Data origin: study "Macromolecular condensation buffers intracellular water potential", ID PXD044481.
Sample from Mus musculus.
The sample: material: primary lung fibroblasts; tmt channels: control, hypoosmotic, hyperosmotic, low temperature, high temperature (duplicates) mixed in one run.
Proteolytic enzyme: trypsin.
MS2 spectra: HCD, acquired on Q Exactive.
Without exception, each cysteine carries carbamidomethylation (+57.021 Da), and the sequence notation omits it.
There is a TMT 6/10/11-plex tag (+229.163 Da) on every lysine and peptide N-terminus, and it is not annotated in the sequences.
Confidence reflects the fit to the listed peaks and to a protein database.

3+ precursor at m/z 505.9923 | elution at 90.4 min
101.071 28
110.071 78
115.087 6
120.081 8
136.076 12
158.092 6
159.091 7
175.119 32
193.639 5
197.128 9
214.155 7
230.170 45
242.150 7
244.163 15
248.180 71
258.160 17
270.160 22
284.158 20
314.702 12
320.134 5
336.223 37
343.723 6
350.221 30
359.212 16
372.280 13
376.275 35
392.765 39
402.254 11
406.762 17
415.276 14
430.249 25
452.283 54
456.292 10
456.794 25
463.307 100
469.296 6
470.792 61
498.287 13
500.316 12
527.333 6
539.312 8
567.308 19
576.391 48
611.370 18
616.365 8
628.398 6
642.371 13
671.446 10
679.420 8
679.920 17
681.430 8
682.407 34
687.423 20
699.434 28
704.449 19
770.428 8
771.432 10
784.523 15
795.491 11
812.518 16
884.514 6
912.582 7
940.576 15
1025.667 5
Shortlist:
- RELAIQISK 0.99
Modified residues: only the fixed ones; Explained intensity: 50%; Bonds covered: 8 of 8; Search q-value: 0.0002; Source protein: Integrin alpha-1 (Itga1, Q3V3R4); Neutral mass: 1514.955 Da; Order not fixed by the main ion series: none
Assignments: 463.307 is y2+ | 470.792 is b6++ | 576.391 is y3+ | 230.170 is tag ion | 376.275 is y1+ | 682.407 is b4-NH3+ | 350.221 is b4++ | 101.071 is imm. Q | 699.434 is b4+ | 687.423 is y4-NH3+ | 704.449 is y4+ | 611.370 is b3-NH3+ | 406.762 is b5++ | 258.160 is b2++ | 812.518 is b5+ | 784.523 is a5+ | 940.576 is b6+ | 498.287 is b2-NH3+ | 500.316 is p-NH3+++ | 314.702 is b3++ | 795.491 is b5-NH3+ | 681.430 is b4-H2O+ | 214.155 is internal IQ-CO | 242.150 is internal IQ | 912.582 is a6+ | 343.723 is y4-H2O++ | 628.398 is b3+ | 527.333 is b7++ | 193.639 is b1++